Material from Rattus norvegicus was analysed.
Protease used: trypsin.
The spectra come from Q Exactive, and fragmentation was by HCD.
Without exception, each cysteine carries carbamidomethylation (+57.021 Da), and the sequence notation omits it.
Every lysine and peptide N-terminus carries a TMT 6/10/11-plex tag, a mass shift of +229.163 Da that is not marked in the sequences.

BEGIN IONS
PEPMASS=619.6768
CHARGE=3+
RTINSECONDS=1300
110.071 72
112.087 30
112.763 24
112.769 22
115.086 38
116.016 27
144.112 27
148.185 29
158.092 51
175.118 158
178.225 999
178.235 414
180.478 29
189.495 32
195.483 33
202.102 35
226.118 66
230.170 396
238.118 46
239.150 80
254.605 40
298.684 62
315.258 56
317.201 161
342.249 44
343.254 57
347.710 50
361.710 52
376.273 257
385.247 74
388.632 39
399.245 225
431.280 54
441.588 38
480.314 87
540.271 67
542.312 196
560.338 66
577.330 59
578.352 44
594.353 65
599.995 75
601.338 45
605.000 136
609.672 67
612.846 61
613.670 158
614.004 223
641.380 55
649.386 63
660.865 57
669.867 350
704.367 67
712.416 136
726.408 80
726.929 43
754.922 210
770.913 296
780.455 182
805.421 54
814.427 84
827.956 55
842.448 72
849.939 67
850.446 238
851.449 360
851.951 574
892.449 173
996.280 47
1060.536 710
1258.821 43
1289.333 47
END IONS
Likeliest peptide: SPQVRPASTANLGSSR 99%
Molecular formula: C74[13C]4H134N25[15N]O26
Bond coverage: 12 of 15
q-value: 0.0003
Stretches of unproven order: P2-Q3, P6-A7
Fragment annotation: Imm-R-NH3 (112.09) | y1-NH3 (158.09) | y1 (175.12) | intact tag (230.17) | b1 (317.20) | b5 2+ (399.25) | b3 (542.31) | b9 2+ (577.33) | b10 2+ (612.85) | precursor-H2O 3+ (613.67) | precursor-NH3 3+ (614.00) | b4 (641.38) | b11-H2O 2+ (660.87) | b11 2+ (669.87) | y7 (704.37) | b12 2+ (726.41) | b13 2+ (754.92) | y15 2+ (770.91) | b5-NH3 (780.46) | y8 (805.42) | y9 (892.45) | y11 (1060.54)